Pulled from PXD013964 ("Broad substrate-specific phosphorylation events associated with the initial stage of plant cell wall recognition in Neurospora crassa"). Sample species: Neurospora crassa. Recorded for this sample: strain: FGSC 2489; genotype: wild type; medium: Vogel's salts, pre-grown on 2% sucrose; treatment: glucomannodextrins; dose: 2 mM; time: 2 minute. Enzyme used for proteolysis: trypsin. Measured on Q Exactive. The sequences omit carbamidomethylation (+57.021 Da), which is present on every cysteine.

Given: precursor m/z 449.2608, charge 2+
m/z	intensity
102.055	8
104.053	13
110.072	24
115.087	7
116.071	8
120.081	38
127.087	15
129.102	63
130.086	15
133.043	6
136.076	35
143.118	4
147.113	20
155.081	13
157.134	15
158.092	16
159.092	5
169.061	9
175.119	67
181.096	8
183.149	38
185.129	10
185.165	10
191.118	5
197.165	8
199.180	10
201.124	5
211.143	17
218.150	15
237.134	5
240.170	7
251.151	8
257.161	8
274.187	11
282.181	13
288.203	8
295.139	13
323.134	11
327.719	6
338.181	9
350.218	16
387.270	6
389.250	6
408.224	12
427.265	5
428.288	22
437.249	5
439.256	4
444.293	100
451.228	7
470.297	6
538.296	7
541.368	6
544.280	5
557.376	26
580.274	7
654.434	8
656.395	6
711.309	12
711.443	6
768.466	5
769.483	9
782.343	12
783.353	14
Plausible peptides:
1. EGGPIGLVR | 99%
Modified residues: none; Chemical formula: C39H68N12O12; Calculated monoisotopic mass: 896.5080 Da; Mass error: -1.0 ppm; Matched intensity: 32%; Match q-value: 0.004; Measured neutral mass: 896.507 Da; Termini: one end was not made by the enzyme; Residues whose order the peaks leave open: none
What each peak is: [(102.055, "a1"), (158.092, "y1-NH3"), (169.061, "b2-H2O"), (175.119, "y1"), (257.161, "y2-NH3"), (274.187, "y2"), (323.134, "b4-H2O"), (327.719, "y6^2"), (387.270, "y3"), (427.265, "y4-NH3"), (444.293, "y4"), (557.376, "y5"), (654.434, "y6"), (711.443, "y7"), (768.466, "y8")]